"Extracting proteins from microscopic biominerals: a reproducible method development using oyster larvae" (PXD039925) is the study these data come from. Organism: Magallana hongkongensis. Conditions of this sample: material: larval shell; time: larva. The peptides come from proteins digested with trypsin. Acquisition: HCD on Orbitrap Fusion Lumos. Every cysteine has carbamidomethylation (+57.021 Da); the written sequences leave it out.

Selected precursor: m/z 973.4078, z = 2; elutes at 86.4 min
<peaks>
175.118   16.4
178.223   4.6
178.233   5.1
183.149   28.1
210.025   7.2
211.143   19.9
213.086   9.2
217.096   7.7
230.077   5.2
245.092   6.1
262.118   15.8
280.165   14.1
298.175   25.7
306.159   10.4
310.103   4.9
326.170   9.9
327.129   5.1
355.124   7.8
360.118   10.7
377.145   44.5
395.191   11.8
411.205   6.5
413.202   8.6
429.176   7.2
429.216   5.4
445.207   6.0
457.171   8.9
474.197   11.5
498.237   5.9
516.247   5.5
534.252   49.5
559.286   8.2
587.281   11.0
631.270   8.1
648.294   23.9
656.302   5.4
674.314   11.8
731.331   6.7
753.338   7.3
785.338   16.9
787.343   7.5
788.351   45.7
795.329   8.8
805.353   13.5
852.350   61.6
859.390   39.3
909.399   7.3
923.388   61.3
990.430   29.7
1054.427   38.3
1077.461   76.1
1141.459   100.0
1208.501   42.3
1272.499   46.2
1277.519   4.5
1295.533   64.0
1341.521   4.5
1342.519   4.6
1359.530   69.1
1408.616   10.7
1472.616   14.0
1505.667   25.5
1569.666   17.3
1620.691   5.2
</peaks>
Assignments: 175.12 = y1 +R; 306.16 = y2 +M; 534.25 = y4 +PM; 648.29 = y5 +N; 795.33 = y6 +M[Oxidation]; 852.35 = y7 +G; 923.39 = y8 +A; 1054.43 = y9 +M; 1141.46 = y10 +S; 1272.50 = y11 +M; 1359.53 = y12 +S; 1472.62 = y13 +L; 1569.67 = y14 +P; 785.34 = y14^2; 262.12 = b2 +FN; 377.15 = b3 +D; 474.20 = b4 +P; 587.28 = b5 +L; 674.31 = b6 +S; 805.35 = b7 +M; 631.27 = y5-NH3; 731.33 = y6-CH4SO; 788.35 = y7-CH4SO; 859.39 = y8-CH4SO; 990.43 = y9-CH4SO; 1077.46 = y10-CH4SO; 1208.50 = y11-CH4SO; 1295.53 = y12-CH4SO; 1341.52 = y12-H2O; 1408.62 = y13-CH4SO; 1505.67 = y14-CH4SO; 753.34 = y14-CH4SO^2; 1620.69 = y15-CH4SO; 245.09 = b2-NH3; 360.12 = b3-NH3; 457.17 = b4-NH3; 656.30 = b6-H2O; 787.34 = b7-H2O; 559.29 = a5; 183.15 = PL-CO internal; 211.14 = PL internal; 213.09 = DP internal; 230.08 = ND internal; 280.17 = PLS-H2O internal; 298.18 = PLS internal; 326.17 = DPL internal; 327.13 = NDP internal; 413.20 = DPLS internal; 429.22 = PLSM internal; 516.25 = PLSMS internal; 1342.52 = y12-H2O iso1
First choice: FNDPLSMSMAGM[Oxidation]NPMMR (very strong)
Modifications: oxidation on M12 | Bonds covered: 14 of 16 | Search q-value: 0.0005 | Residues whose order the peaks leave open: F1-N2, P14-M15